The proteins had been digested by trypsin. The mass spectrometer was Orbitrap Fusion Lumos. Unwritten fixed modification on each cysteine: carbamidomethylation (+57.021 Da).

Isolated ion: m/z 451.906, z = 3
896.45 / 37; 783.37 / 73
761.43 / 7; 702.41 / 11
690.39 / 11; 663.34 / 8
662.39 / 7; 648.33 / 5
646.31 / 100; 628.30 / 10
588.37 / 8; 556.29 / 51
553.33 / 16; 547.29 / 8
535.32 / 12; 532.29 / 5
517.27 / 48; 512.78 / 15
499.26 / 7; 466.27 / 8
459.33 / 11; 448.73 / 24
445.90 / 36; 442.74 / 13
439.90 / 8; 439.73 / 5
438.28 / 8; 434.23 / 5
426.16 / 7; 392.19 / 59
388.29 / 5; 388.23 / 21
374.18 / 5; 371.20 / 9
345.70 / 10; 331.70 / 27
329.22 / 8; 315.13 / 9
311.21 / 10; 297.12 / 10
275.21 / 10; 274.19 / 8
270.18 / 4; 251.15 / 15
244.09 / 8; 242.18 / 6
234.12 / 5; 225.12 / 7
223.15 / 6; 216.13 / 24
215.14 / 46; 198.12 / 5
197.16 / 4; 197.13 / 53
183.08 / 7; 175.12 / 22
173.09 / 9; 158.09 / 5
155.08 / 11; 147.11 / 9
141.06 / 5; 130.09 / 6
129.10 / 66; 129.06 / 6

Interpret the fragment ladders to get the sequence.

The neutral mass is 1352.696 Da for the 3+ precursor at m/z 451.906.

y series (read from the C-terminus; start 19.018, water plus a proton):
y1 175.12: +156.10 = R
y2 274.19: +99.07 = V
y3 388.23: +114.04 = N
y4 517.27: +129.04 = E
y5 646.31: +129.04 = E
y6 783.37: +137.06 = H
y7 896.45: +113.08 = L/I
Gap between the last y ion and the whole peptide (MH+): 457.25 = an unresolved gap

Partial sequence: <gap 457.25>LHEENVR. Any L could be I.

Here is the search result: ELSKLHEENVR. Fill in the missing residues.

457.25: ELSK, 457.254 by calculation
Total: 1352.705 Da calculated, 1352.696 Da from the precursor.

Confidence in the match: 99%
Fragment assignments: 175.12 [y1]; 274.19 [y2]; 388.23 [y3]; 517.27 [y4]; 646.31 [y5]; 783.37 [y6]; 392.19 [y6²⁺]; 896.45 [y7]; 448.73 [y7²⁺]; 512.78 [y8²⁺]; 556.29 [y9²⁺]; 158.09 [y1-NH3]; 371.20 [y3-NH3]; 499.26 [y4-H2O]; 628.30 [y5-H2O]; 439.73 [y7-H2O²⁺]; 547.29 [y9-H2O²⁺]; 225.12 [b2-H2O]; 553.33 [b5-H2O]; 690.39 [b6-H2O]; 345.70 [b6-H2O²⁺]; 215.14 [a2]; 445.90 [p-H2O³⁺]; 198.12 [internal SK-H2O]; 216.13 [internal SK]; 223.15 [internal LH-CO]; 242.18 [internal KL]; 244.09 [internal EN]; 251.15 [internal LH]; 311.21 [internal LSK-H2O]; 329.22 [internal LSK]; 466.27 [internal SKLH]